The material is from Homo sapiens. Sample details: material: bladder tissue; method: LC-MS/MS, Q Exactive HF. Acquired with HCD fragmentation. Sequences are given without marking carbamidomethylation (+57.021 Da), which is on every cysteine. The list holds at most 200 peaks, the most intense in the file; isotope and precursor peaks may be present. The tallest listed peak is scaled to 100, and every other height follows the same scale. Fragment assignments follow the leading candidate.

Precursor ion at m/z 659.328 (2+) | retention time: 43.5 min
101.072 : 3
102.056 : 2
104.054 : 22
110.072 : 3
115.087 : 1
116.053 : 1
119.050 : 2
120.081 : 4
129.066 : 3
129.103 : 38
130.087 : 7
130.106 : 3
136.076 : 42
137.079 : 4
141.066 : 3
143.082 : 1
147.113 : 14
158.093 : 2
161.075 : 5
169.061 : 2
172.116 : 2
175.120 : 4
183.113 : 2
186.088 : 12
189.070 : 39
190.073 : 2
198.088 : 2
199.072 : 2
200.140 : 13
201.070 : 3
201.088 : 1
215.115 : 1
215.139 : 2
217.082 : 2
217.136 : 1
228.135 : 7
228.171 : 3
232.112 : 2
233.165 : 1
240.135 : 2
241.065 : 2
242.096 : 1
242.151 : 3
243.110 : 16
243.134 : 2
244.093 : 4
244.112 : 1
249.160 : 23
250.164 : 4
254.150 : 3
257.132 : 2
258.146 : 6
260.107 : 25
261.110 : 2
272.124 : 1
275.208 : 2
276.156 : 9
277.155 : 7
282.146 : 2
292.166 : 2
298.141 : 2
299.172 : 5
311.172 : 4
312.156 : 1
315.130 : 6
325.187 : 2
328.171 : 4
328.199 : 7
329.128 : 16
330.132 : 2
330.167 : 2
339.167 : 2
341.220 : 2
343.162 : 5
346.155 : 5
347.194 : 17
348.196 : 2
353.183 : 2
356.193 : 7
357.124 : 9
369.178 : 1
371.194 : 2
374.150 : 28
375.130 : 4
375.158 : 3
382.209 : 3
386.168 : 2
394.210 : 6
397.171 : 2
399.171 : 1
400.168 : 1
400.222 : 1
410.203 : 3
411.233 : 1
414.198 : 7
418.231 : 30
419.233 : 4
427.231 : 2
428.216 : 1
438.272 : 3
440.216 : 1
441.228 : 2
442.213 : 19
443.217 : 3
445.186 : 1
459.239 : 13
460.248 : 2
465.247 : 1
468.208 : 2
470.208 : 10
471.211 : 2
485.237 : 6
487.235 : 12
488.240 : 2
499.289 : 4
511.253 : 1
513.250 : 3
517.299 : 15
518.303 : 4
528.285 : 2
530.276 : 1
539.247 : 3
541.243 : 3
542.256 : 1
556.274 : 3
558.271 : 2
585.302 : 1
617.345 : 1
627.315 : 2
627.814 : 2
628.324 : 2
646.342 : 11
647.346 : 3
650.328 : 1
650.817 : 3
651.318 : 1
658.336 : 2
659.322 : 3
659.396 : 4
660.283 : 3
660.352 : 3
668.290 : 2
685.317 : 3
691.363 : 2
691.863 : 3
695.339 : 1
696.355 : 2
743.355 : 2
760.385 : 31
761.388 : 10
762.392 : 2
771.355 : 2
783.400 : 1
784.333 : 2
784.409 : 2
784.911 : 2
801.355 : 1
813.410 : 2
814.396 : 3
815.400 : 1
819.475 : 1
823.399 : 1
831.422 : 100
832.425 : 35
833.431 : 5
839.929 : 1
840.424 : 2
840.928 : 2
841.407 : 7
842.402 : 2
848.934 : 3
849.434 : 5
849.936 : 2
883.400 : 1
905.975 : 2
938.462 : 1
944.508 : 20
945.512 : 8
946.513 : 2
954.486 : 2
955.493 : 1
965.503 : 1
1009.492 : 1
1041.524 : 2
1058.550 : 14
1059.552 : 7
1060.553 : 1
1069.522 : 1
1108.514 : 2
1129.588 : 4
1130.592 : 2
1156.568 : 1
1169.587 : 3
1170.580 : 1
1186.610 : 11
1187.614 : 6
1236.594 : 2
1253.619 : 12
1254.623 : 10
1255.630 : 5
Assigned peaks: 101.072 internal-GA-CO; 102.056 immonium E; 104.054 immonium M; 115.087 internal-AA-CO; 129.066 internal-GA; 129.103 y1-H2O; 130.087 y1-NH3; 130.106 y1-H2O iso1; 143.082 internal-AA; 147.113 y1; 158.093 internal-AN-CO; 161.075 a2; 186.088 internal-AN; 189.070 b2; 190.073 b2 iso1; 200.140 internal-NI-CO; 201.088 internal-AE; 228.135 internal-NI; 232.112 a3; 242.096 b3-H2O; 242.151 internal-VAA; 243.110 internal-GAN; 244.093 internal-NE; 244.112 internal-GAN iso1; 258.146 y2-H2O; 260.107 b3; 261.110 b3 iso1; 272.124 internal-AAE; 276.156 y2; 299.172 internal-ANI; 315.130 internal-ANE; 330.167 y3-NH3; 343.162 internal-NEV; 346.155 a4; 347.194 y3; 348.196 y3 iso1; 356.193 internal-GANI; 357.124 b4-NH3; 371.194 internal-EVAA; 374.150 b4; 400.222 y4-H2O; 414.198 internal-ANEV; 418.231 y4; 419.233 y4 iso1; 428.216 internal-IANE; 459.239 a5; 470.208 b5-NH3; 471.211 b5-NH3 iso1; 487.235 b5; 488.240 b5 iso1; 499.289 y5-H2O; 517.299 y5; 518.303 y5 iso1; 530.276 a6; 541.243 b6-NH3; 558.271 b6; 646.342 y6; 647.346 y6 iso1; 650.328 prec-H2O(2+); 650.817 prec-NH3(2+); 651.318 prec-NH3(2+) iso1; 743.355 y7-NH3; 760.385 y7; 761.388 y7 iso1; 762.392 y7 iso2; 784.333 b8-NH3; 801.355 b8; 813.410 y8-H2O; 814.396 y8-NH3; 815.400 y8-NH3 iso1; 831.422 y8; 832.425 y8 iso1; 833.431 y8 iso2; 883.400 b9-NH3; 944.508 y9; 945.512 y9 iso1; 946.513 y9 iso2; 1041.524 y10-NH3; 1058.550 y10; 1059.552 y10 iso1; 1060.553 y10 iso2; 1129.588 y11; 1130.592 y11 iso1; 1169.587 y12-NH3; 1170.580 y12-NH3 iso1; 1186.610 y12; 1187.614 y12 iso1
Top hit: MGANIANEVAAEK, probability 99%
PTMs: none | Calculated monoisotopic mass: 1316.6395 Da | Bonds covered: 12 of 12 | From protein: Glycerol-3-phosphate dehydrogenase 1-like protein (GPD1L, Q8N335) | Position in protein: 150-162 | Organism: Homo sapiens | Neutral mass: 1316.641 Da
Likely also present: YLESVKPFANQEEYKK (3+, m/z 658.34): 275.208 y2; 277.155 b2; 438.272 y3; 696.355 y5; 938.462 y7; 1009.492 y8; 1156.568 y9; 1253.619 y10